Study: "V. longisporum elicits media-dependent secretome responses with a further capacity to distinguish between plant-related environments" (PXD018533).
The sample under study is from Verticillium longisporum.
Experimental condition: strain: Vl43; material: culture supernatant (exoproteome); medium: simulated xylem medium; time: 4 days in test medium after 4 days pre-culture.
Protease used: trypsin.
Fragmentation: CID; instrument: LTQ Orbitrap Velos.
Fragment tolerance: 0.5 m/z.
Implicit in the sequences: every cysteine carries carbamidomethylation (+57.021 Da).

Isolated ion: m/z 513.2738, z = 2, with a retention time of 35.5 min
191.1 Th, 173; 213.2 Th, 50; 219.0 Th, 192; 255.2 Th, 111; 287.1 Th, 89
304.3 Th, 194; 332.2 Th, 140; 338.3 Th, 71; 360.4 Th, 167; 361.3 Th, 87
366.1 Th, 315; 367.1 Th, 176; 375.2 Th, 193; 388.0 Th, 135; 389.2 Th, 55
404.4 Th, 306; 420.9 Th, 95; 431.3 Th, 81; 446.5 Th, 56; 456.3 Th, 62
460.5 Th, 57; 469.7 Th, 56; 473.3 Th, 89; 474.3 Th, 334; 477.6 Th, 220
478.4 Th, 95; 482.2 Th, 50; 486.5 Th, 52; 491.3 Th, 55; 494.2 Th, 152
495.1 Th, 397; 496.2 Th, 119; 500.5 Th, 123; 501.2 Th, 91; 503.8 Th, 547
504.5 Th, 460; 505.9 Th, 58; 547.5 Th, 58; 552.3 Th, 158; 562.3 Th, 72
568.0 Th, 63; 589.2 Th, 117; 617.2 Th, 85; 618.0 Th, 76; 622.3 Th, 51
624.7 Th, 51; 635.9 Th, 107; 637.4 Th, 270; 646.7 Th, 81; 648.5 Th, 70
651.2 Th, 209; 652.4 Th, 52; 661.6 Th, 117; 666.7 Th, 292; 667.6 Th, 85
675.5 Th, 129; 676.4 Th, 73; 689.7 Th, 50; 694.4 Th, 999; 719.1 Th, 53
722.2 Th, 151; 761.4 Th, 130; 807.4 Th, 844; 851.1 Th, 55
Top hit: AFLGYVAER, secure
Theoretical neutral mass: 1024.5342 Da
Matched intensity: 47%
Backbone bonds with an ion: 5 of 8
What each peak is:
375.2 → y3+
474.3 → y4+
637.4 → y5+
694.4 → y6+
807.4 → y7+
404.4 → y7++
219.0 → b2+
332.2 → b3+
552.3 → b5+
651.2 → b6+
287.1 → y2-NH3+
456.3 → y4-H2O+
191.1 → a2+
304.3 → y2+ or a3+
503.8 → parent-H2O++
652.4 → b6+ isotope